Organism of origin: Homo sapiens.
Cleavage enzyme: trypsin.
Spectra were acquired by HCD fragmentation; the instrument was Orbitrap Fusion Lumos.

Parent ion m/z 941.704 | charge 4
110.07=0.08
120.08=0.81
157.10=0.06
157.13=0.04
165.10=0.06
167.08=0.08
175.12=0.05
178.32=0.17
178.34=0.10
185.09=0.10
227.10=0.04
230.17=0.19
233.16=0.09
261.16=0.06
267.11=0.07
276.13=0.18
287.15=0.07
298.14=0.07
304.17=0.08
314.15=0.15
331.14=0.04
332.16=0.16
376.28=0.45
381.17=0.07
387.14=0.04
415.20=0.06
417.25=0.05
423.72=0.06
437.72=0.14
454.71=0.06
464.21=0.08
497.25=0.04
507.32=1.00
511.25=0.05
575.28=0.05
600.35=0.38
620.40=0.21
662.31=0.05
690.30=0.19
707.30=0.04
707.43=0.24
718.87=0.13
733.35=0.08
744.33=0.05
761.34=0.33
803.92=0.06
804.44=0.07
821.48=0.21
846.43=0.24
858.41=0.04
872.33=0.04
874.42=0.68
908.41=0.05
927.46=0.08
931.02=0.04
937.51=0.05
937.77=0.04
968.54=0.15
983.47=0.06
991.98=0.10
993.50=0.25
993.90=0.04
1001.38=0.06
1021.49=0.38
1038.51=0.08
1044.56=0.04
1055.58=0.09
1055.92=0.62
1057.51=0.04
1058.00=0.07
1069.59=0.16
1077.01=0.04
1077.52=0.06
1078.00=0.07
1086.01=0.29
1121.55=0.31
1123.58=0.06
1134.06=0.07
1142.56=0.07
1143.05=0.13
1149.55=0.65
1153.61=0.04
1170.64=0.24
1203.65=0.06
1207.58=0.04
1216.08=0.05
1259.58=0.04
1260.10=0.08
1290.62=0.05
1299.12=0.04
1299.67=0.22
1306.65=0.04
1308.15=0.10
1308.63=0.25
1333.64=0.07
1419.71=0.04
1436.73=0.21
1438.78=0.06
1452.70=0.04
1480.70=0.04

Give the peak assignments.
mz,ion
376.28,y1+
507.32,y2+
620.40,y3+
707.43,y4+
821.48,y5+
968.54,y6+
1069.59,y7+
1170.64,y8+
1299.67,y9+
1436.73,y10+
718.87,y10++
803.92,y12++
927.46,y14++
991.98,y15++
1057.51,y16++
1086.01,y17++
1142.56,y18++
1216.08,y19++
464.21,b3+
690.30,b5+
761.34,b6+
381.17,b6++
874.42,b7+
437.72,b7++
1021.49,b8+
511.25,b8++
1149.55,b9+
575.28,b9++
1333.64,b11+
1480.70,b12+
804.44,y5-NH3+
1153.61,y8-NH3+
1419.71,y10-NH3+
983.47,y15-NH3++
1077.01,y17-H2O++
1207.58,y19-NH3++
1299.12,y21-H2O++
287.15,b2-NH3+
662.31,a5+
733.35,a6+
846.43,a7+
993.50,a8+
1121.55,a9+
157.10,internal PS-CO
167.08,internal PS-H2O
185.09,internal PS
227.10,internal PE
233.16,internal LF-CO
261.16,internal LF
267.11,internal HE
276.13,internal FQ
298.14,internal PEA
314.15,internal PSF-H2O
331.14,internal C(+57.02)GI
332.16,internal PSF
387.14,internal C(+57.02)PE
110.07,immonium H
120.08,immonium F
230.17,whole tag
1058.00,y16++ isotope
1077.52,y17-H2O++ isotope
1143.05,y18++ isotope

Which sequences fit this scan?
FRC(+57.02)PEALFQPSFLGMESC(+57.02)GIHETTFNSIMK(+229.16), high